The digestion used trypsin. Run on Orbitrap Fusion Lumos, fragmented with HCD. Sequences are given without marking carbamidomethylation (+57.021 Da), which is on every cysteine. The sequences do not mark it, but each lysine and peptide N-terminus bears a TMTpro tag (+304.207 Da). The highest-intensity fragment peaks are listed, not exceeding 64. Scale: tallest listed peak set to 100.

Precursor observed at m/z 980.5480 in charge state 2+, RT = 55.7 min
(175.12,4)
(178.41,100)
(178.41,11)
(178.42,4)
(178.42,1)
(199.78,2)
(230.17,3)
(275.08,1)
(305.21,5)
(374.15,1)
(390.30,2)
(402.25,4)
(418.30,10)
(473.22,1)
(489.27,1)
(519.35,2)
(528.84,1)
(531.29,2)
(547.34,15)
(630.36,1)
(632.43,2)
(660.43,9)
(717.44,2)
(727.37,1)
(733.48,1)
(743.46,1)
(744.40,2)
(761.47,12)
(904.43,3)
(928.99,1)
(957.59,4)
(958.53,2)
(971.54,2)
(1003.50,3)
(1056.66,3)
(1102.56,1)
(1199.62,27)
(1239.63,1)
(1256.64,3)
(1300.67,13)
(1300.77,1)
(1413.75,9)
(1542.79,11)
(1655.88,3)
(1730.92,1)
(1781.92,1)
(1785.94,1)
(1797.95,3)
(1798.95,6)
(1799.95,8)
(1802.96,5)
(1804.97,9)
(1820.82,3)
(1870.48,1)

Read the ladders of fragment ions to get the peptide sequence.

The precursor sits at m/z 980.5480 with charge 2+, so the neutral mass is 1959.081 Da.

y series, read from the C-terminus, starting from water plus a proton (19.018):
y1 175.12: +156.10 = R
y3 402.25: +227.13 = a gap that may be A + R, or L/I + N, or Q + V (this step gives no order)
y4 531.29: +129.04 = E
y5 630.36: +99.07 = V
y6 744.40: +114.04 = N
y7 904.43: +160.03 = C(+57.02)
y8 1003.50: +99.07 = V
y9 1102.56: +99.06 = V
y10 1199.62: +97.06 = P
y11 1300.67: +101.05 = T
y12 1413.75: +113.08 = L/I
y13 1542.79: +129.04 = E
Delta (MH+ - last y): 417.30 = L/I with the terminal +304.21

From the N-terminus, the b series, with one proton (1.007) as its origin:
b1 418.30: +417.29 = L/I with the terminal +304.21
b2 547.34: +129.04 = E
b3 660.43: +113.09 = L/I
b4 761.47: +101.04 = T
b6 957.59: +196.12 = a gap that may be P + V (this step gives no order)
b7 1056.66: +99.07 = V

From these steps alone: LELTPVVCNVE{227.13}R. Each L may be isoleucine.

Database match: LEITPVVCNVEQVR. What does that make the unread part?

- QV: calculated 227.127, observed 227.13
Total: 1959.078 Da calculated, 1959.081 Da from the precursor.

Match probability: 99%
Annotated peaks: y1 (175.12), internal CN (275.08), tag ion (305.21), internal VCN (374.15), a1 (390.30), y3 (402.25), b1 (418.30), internal VVCN (473.22), a2 (519.35), y4 (531.29), b2 (547.34), y5 (630.36), a3 (632.43), b3 (660.43), y6-NH3 (727.37), a4 (733.48), b4-H2O (743.46), y6 (744.40), b4 (761.47), y7 (904.43), b6 (957.59), prec-H2O++ (971.54), y8 (1003.50), b7 (1056.66), y9 (1102.56), y10 (1199.62), y11 (1300.67), y12 (1413.75), y13 (1542.79)